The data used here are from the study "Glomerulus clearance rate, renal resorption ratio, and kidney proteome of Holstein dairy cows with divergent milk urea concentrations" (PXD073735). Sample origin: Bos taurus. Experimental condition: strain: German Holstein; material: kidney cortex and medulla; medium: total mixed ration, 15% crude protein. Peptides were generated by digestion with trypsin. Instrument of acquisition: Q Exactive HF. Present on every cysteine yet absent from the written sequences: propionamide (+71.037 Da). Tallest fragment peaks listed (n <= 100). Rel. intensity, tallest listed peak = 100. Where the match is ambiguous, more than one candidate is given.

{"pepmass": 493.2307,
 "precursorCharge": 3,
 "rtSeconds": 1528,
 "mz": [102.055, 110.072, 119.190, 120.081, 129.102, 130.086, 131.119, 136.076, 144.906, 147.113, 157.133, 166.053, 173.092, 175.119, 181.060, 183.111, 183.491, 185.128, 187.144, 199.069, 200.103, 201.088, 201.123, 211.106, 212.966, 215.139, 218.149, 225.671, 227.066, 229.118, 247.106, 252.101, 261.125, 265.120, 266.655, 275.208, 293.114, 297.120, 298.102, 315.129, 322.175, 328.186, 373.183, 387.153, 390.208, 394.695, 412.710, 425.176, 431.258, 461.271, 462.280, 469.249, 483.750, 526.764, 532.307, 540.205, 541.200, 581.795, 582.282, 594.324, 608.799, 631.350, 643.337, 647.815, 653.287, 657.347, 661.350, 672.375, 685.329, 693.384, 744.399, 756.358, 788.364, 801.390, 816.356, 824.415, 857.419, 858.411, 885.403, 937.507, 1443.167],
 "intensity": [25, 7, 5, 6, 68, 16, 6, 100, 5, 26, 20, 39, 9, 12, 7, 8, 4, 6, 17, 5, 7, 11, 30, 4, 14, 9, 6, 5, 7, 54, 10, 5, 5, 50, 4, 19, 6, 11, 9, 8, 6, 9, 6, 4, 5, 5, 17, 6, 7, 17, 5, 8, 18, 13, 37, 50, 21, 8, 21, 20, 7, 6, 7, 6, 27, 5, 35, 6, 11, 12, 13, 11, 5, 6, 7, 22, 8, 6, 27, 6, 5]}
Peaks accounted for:
136.08,imm(Y)
129.10,y1-H2O
532.31,y5
661.35,y6
147.11,y1
102.06,imm(E)
824.42,y7
582.28,y10-NH3^2
275.21,y2
461.27,y4
412.71,y7^2
130.09,y1-NH3
526.76,y9^2
298.10,b3
469.25,y8^2
581.80,y10-H2O^2
315.13,internal DAQ
643.34,y6-H2O
227.07,b2
937.51,y8
322.18,y6-H2O^2
199.07,a2
387.15,internal EAGE
266.66,y5^2
Suggested sequence: [Gln->pyro-Glu]-QDAQDLYEAGEKK
ID confidence: very high
Mods: cyclisation to pyroglutamate on the N-terminus | Monoisotopic mass: 1476.6733 Da | Precursor mass error: -2.0 ppm | Intensity explained: 41% | Source protein: Annexin A4 (ANXA4, P13214) | Residues: 173-185 | Protein's organism: Bos taurus | Neutral mass: 1476.670 Da